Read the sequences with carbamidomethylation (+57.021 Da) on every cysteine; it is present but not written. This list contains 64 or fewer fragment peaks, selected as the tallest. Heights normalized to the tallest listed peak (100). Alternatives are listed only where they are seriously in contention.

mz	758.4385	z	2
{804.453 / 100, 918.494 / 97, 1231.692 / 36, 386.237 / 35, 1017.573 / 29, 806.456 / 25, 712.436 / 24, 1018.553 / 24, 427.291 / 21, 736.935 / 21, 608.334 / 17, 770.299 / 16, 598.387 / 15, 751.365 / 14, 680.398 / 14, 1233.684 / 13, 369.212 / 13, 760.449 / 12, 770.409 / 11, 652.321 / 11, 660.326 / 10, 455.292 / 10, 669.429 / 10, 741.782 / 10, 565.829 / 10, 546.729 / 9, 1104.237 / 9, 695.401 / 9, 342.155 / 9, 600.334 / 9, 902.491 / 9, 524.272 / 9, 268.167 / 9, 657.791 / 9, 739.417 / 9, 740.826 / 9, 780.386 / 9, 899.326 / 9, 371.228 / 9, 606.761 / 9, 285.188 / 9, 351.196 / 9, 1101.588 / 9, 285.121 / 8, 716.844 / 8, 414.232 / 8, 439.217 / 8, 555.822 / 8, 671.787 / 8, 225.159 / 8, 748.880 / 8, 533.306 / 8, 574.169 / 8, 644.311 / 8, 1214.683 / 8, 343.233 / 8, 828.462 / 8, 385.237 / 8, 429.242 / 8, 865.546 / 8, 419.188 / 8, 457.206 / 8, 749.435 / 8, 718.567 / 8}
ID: [Carbamyl]-LKTLVNPVNVTFK [moderate] or LK[Carbamyl]TLVNPVNVTFK [very weak]
The site of the modification is ambiguous.
Annotated peaks, taking the likeliest candidate:
y5: 608.334
y7: 804.453
y8: 918.494
y9: 1017.573
y10 2+: 565.829
y11: 1231.692
y12 2+: 680.398
b2: 285.188
b3: 386.237
b5: 598.387
b6: 712.436
b2-NH3: 268.167
b3-NH3: 369.212
b6-NH3: 695.401
prec-H2O 2+: 749.435
KTL internal: 343.233
VNVT internal: 414.232

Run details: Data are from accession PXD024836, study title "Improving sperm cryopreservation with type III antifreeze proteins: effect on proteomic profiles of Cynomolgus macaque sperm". The peptides result from digestion with trypsin. Mass spectrometer used: timsTOF Pro.